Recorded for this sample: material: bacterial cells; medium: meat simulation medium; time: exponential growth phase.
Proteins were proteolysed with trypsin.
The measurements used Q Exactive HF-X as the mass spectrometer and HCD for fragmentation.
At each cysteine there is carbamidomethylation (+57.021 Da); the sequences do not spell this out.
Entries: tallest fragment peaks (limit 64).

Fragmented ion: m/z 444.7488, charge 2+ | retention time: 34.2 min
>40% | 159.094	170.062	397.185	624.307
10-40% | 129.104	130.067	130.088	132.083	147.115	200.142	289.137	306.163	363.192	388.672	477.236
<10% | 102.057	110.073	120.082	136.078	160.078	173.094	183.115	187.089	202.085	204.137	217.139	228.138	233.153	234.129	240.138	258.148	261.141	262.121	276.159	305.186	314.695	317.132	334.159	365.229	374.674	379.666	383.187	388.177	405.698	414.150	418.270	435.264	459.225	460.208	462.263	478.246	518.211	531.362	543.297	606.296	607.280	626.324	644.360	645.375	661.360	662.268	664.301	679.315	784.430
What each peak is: 147.115 is y1 +K; 204.137 is y2 +G; 305.186 is y3 +T; 418.270 is y4 +L; 661.360 is y6 +NE; 228.138 is b2 +NL; 129.104 is y1-H2O; 130.088 is y1-NH3; 200.142 is a2; 102.057 is immonium E
First choice: NLNELTGK - very likely, 90%
Elemental formula: C37H65N11O14
Matched intensity: 14%
Species: Carnobacterium maltaromaticum
Precursor neutral mass: 887.483 Da